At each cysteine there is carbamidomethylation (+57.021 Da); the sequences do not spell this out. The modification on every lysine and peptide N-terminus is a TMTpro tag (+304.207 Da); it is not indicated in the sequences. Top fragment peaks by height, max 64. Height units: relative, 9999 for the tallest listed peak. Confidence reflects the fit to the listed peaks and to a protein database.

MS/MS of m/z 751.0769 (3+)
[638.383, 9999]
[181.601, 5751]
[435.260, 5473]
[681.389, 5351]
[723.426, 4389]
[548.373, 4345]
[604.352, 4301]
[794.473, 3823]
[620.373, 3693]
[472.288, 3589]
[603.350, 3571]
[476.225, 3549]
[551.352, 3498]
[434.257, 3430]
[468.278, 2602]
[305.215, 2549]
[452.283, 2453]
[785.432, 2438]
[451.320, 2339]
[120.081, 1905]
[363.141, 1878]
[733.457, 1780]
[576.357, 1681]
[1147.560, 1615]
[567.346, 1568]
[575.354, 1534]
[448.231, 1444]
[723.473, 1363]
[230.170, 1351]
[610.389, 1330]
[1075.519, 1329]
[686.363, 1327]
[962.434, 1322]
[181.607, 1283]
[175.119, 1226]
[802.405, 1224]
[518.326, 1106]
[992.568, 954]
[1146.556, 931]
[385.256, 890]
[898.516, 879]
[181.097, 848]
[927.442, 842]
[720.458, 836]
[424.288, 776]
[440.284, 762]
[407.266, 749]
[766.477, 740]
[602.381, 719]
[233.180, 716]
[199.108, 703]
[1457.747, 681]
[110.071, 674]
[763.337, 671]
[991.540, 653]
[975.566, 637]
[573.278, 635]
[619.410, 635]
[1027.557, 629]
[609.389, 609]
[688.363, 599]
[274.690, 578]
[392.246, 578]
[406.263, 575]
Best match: YVNLPTIALCNTDSPLR [very strong, 99%]
Mods: only the fixed ones
Chemical formula: C93[13C]7H164N24[15N]2O30S
Precursor mass error: +3.8 ppm
Share of listed intensity explained: 25%
Protein match: Small ribosomal subunit protein uS2 (Rpsa, P14206)
Protein positions: 139-155
Protein's organism: Mus musculus
Stretches of unproven order: P5-T6, T12-D13, P15-L16
Peak identities:
[638.383, 9999] "none"
[181.601, 5751] "none"
[435.260, 5473] "none"
[681.389, 5351] "b3"
[723.426, 4389] "none"
[548.373, 4345] "none"
[604.352, 4301] "none"
[794.473, 3823] "b4"
[620.373, 3693] "none"
[472.288, 3589] "y4"
[603.350, 3571] "none"
[476.225, 3549] "none"
[551.352, 3498] "none"
[434.257, 3430] "none"
[468.278, 2602] "b1"
[305.215, 2549] "cleaved tag"
[452.283, 2453] "none"
[785.432, 2438] "none"
[451.320, 2339] "none"
[120.081, 1905] "none"
[363.141, 1878] "none"
[733.457, 1780] "none"
[576.357, 1681] "none"
[1147.560, 1615] "none"
[567.346, 1568] "b2"
[575.354, 1534] "none"
[448.231, 1444] "none"
[723.473, 1363] "none"
[230.170, 1351] "none"
[610.389, 1330] "none"
[1075.519, 1329] "y9"
[686.363, 1327] "none"
[962.434, 1322] "y8"
[181.607, 1283] "none"
[175.119, 1226] "y1"
[802.405, 1224] "y7"
[518.326, 1106] "none"
[992.568, 954] "b6"
[1146.556, 931] "y10"
[385.256, 890] "y3"
[898.516, 879] "none"
[181.097, 848] "none"
[927.442, 842] "none"
[720.458, 836] "none"
[424.288, 776] "none"
[440.284, 762] "a1"
[407.266, 749] "none"
[766.477, 740] "a4"
[602.381, 719] "none"
[233.180, 716] "none"
[199.108, 703] "none"
[1457.747, 681] "y13"
[110.071, 674] "none"
[763.337, 671] "none"
[991.540, 653] "none"
[975.566, 637] "none"
[573.278, 635] "none"
[619.410, 635] "none"
[1027.557, 629] "none"
[609.389, 609] "none"
[688.363, 599] "y6"
[274.690, 578] "none"
[392.246, 578] "none"
[406.263, 575] "none"

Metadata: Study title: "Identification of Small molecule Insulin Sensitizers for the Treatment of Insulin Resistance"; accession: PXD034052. The sample material stems from Mus musculus. Experimental condition: multiplex: pooled TMTpro-16plex channels of mixed experimental conditions. Proteolysis was carried out with trypsin. The fragmentation method was HCD, and the measurements were made on Orbitrap Eclipse.